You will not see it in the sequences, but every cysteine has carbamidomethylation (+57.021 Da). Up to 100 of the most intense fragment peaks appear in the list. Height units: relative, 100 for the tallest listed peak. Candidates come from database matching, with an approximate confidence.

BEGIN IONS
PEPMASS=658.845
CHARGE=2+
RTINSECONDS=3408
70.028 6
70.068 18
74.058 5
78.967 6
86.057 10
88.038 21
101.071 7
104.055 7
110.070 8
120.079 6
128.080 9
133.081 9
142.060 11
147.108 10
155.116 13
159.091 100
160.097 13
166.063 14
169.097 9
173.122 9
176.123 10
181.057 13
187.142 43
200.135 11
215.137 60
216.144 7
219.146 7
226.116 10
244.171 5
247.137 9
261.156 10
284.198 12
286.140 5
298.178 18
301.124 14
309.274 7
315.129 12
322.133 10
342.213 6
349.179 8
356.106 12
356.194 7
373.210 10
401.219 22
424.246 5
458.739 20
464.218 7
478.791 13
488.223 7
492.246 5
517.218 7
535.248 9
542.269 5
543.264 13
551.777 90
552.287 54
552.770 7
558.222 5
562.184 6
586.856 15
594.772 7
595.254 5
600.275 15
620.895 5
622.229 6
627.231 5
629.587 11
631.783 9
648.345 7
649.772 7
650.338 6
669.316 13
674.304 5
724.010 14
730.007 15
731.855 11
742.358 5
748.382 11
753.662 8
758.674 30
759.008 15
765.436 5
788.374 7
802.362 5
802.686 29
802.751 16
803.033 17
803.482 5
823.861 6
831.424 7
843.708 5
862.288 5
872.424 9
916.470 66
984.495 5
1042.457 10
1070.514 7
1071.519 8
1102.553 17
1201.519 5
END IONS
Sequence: TIWPATLTGDNK
Estimated confidence: 0.80
Alternatives: other (confidence 0.20)
Neutral mass: 1315.675 Da
Annotated peaks:
88.038,D immonium
159.091,W immonium
187.142,a2
215.137,b2
261.156,y2
373.210,int(TLTG)
401.219,b3
458.739,y9++
517.218,y5-NH3
543.264,y10-NH3++
551.777,y10++
650.338,precursor-NH3++
748.382,y7
765.436,b7-H2O
916.470,y9
1102.553,y10

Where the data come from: The sample comes from Morus alba. Recorded for this sample: material: suspension culture cells; extract: total protein, phenol extraction, tryptic digest; time: 72 h. Digested with trypsin. MS instrument: 6550 iFunnel Q-TOF LC/MS | fragmentation: CID.